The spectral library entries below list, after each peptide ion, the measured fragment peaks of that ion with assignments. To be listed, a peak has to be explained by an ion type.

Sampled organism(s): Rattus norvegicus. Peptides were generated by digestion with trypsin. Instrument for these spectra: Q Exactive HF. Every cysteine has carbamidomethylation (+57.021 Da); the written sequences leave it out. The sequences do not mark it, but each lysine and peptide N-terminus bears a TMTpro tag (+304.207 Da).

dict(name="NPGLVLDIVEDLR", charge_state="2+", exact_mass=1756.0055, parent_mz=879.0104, mz=[175.1188, 288.2028, 305.2142, 391.2625, 403.2296, 419.2571, 573.3314, 595.3447, 658.4208, 686.4158, 744.4248, 785.4837, 859.4511, 898.5671, 972.5357, 1013.5947, 1071.6049, 1184.6885, 1241.7078, 1338.7626, 1469.8175, 1757.0111], ab=[93, 413, 49, 56, 39, 310, 37, 45, 24, 90, 252, 79, 40, 29, 60, 112, 67, 24, 35, 421, 60, 999], ion=["y1", "y2", "cleaved tag", "a1", "y3", "b1", "b3", "int PGLVLD", "a4", "b4", "y6", "b5", "y7", "b6", "y8", "b7", "y9", "y10", "y11", "y12", "b11", "prec"])
Estimated probability: 99%

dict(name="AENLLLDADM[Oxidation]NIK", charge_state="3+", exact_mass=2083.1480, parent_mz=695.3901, mz=[229.1183, 262.0856, 263.0696, 302.0983, 305.2144, 334.1068, 342.2021, 348.2566, 376.2516, 377.1125, 415.1821, 449.1334, 451.3199, 505.2944, 564.4039, 619.3372, 661.4204, 678.4474, 732.4209, 761.4848, 808.4545, 817.5107, 825.4820, 828.4796, 845.5051, 876.5116, 940.5091, 947.5475, 958.5895, 1062.5743, 1073.6169, 1144.6536, 1259.6823], ab=[40, 37, 56, 32, 78, 22, 26, 27, 64, 37, 28, 21, 719, 76, 185, 613, 40, 170, 999, 50, 25, 47, 35, 31, 596, 65, 38, 28, 145, 49, 165, 38, 46], ion=["int LD", "int M[Oxidation]N", "int DM[Oxidation]", "int DAD", "cleaved tag", "int ADM[Oxidation]", "int LLD", "a1", "b1", "int DM[Oxidation]N", "int LDAD", "int DADM[Oxidation]", "y1", "b2", "y2", "b3", "y3-NH3", "y3", "b4", "y4-CH4SO", "y4-NH3", "a5", "y4", "b5-NH3", "b5", "y5-CH4SO", "y5", "y6-CH4SO", "b6", "y7-CH4SO", "b7", "b8", "b9"])
Estimated probability: 99%

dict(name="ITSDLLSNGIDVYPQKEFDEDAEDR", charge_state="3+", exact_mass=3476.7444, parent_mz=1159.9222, mz=[136.0755, 175.1188, 259.1036, 290.1458, 305.2143, 390.3035, 400.1823, 418.2983, 490.2255, 519.3460, 605.2526, 606.3782, 716.2849, 721.4053, 734.2952, 834.4891, 849.3218, 919.5781, 947.5732, 996.3907, 1016.5941, 1034.6055, 1049.5571, 1125.4336, 1130.6368, 1148.6501, 1205.6696, 1318.7538, 1415.7644, 1433.7808, 1532.8494, 1557.7349, 1695.9137, 1782.8462, 1945.9097, 2044.9783, 2160.0054, 2330.1077, 2353.3281, 2444.1521, 2482.3743, 2531.1860, 2644.2703, 2744.4629, 2757.3555, 2988.5381], ab=[42, 287, 30, 122, 93, 99, 34, 268, 413, 95, 97, 47, 38, 509, 371, 533, 89, 32, 554, 148, 80, 202, 62, 131, 49, 94, 405, 93, 48, 228, 104, 92, 92, 999, 313, 336, 120, 70, 35, 43, 34, 90, 44, 67, 89, 54], ion=["imm(Y)", "y1", "int SNG", "y2", "cleaved tag", "a1", "int NGID", "b1", "y4", "b2", "y5", "b3", "y6-H2O", "b4", "y6", "b5", "y7", "a6", "b6", "y8", "b7-H2O", "b7", "int PQKEFD", "y9", "b8-H2O", "b8", "b9", "b10", "b11-H2O", "b11", "b12", "y10", "b13", "y12", "y13", "y14", "y15", "y17", "b16", "y18", "b17", "y19", "y20", "b19", "y21", "b21"])
Estimated probability: 99%

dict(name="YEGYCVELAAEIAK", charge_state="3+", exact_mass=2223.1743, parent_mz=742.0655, mz=[115.0865, 136.0756, 143.0815, 185.1283, 201.0869, 215.1389, 229.1182, 232.1114, 243.1338, 260.1063, 272.1241, 305.2143, 314.1710, 385.2066, 389.1488, 440.2827, 451.3198, 468.2775, 522.3568, 597.3203, 635.4411, 654.3418, 746.4729, 764.4836, 789.4100, 817.4048, 835.5204, 906.5575, 949.4403, 977.4355, 1048.5096, 1076.5042, 1177.5514, 1187.5358, 1205.5464, 1318.6305, 1389.6685], ab=[32, 131, 35, 32, 52, 41, 107, 24, 31, 29, 36, 60, 32, 35, 100, 90, 554, 56, 719, 79, 305, 183, 40, 202, 72, 655, 208, 97, 59, 883, 29, 506, 27, 27, 999, 168, 87], ion=["int AA-CO", "imm(Y)", "int AA", "int LA", "int AE", "int EL-CO", "int VE", "int CV-CO", "int EL", "int CV", "int AAE", "cleaved tag", "int ELA", "int ELAA", "int CVE", "a1", "y1", "b1", "y2", "b2", "y3", "b3", "y4-H2O", "y4", "a4", "b4", "y5", "y6", "a5", "b5", "a6", "b6", "a7", "b7-H2O", "b7", "b8", "b9"])
Estimated probability: 99%